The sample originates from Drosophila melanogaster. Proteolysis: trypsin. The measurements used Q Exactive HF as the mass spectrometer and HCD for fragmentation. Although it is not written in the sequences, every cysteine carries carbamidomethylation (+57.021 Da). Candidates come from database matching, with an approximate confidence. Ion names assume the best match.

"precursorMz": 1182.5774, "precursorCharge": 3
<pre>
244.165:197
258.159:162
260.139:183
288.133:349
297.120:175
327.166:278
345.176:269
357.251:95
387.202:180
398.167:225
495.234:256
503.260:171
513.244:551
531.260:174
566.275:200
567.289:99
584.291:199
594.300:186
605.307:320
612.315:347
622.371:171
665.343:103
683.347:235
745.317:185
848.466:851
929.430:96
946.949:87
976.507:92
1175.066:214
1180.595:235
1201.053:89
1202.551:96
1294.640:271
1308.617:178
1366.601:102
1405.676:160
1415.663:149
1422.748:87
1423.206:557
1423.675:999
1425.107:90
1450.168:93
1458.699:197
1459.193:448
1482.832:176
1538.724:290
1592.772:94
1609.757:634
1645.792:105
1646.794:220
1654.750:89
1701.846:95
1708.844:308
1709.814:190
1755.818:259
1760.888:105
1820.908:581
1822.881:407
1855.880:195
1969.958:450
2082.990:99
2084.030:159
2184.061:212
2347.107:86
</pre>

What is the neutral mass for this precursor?
The calculation (m/z − 1.00728) × 3 returns 3544.710 Da.

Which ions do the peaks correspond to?
244.165 → y(2) +PK
357.251 → y(3) +L
622.371 → y(6) +GAH
848.466 → y(8) +PE
976.507 → y(9) +Q
1180.595 → y(11) +GF
1294.640 → y(12) +N
1423.675 → y(13) +E
1538.724 → y(14) +D
1609.757 → y(15) +A
1708.844 → y(16) +V
1855.880 → y(17) +F
1969.958 → y(18) +N
2082.990 → y(19) +I
2184.061 → y(20) +T
2347.107 → y(21) +Y
1458.699 → y(27)++
345.176 → b(4)
531.260 → b(5) +W
1405.676 → y(13)-H2O
1308.617 → y(24)-NH3++
1450.168 → y(27)-NH3++
1592.772 → y(29)-NH3++
327.166 → b(4)-H2O
513.244 → b(5)-H2O
612.315 → b(6)-H2O
683.347 → b(7)-H2O
503.260 → a(5)
260.139 → internal TW-CO
288.133 → internal TW
387.202 → internal VTW
398.167 → internal PDGQ
605.307 → internal PEGAHL
1459.193 → y(27)++ isotope

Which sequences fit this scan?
{"GSVTWVAPDGQTYTINFVADENGFQPEGAHLPK": "99%"}

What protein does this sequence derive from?
Adult cuticle protein 65Aa (Acp65Aa, P91941), residues 73 to 105.

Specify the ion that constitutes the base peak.
The ion y(13) gives the peak at m/z 1423.675; it corresponds to the last 13 residues (ENGFQPEGAHLPK), charge 1+.

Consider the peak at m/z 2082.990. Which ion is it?
It is y(19) at m/z 2082.990: the last 19 residues (INFVADENGFQPEGAHLPK), charge 1+.

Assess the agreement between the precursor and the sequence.
Theoretical m/z 1182.5706; mass error +5.8 ppm.